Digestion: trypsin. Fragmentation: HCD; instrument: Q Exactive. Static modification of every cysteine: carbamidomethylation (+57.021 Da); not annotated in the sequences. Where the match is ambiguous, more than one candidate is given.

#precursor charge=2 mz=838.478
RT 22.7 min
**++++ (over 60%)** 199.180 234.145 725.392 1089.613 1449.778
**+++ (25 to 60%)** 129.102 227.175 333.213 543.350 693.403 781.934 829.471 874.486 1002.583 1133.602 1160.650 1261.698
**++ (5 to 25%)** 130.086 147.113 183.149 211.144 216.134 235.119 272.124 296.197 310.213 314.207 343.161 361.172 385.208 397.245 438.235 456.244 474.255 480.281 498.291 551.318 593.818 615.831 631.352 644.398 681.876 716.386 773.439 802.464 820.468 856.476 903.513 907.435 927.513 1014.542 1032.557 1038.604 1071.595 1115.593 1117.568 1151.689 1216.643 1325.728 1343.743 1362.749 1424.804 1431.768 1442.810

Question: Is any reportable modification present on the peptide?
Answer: The answer is no.

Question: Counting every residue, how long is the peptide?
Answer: The peptide is 16 residues long.

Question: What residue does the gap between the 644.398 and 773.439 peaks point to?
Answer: The match is glutamate (E): gap 129.041, residue mass 129.043.

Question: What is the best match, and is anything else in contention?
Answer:
1) IISTTASKTETPIVSK [99%]

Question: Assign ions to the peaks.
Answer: y14²⁺ 725.392, a2 199.180, y2 234.145, y14 1449.778, y10 1089.613, y5 543.350, y8 874.486, b2 227.175, y11 1160.650, y3 333.213, b11 1133.602, y12 1261.698, y9 1002.583, y15²⁺ 781.934, prec-H2O²⁺ 829.471, y1-H2O 129.102, y13²⁺ 681.876, y1 147.113, y2-H2O 216.134, b13 1343.743, y6 644.398, b14 1442.810, y13 1362.749, b10 1032.557, b11-H2O 1115.593, b3 314.207, y7 773.439, y12²⁺ 631.352, b4-H2O 397.245, y8-H2O 856.476, y14-H2O²⁺ 716.386, b5-H2O 498.291, b9 903.513, internal PI 211.144, internal PIV 310.213, y1-NH3 130.086, b12²⁺ 615.831, internal STTA 361.172, y14-H2O 1431.768, b10-H2O 1014.542, b13-H2O 1325.728, b3-H2O 296.197, internal PI-CO 183.149, y10-H2O 1071.595, b8 802.464, b14-H2O 1424.804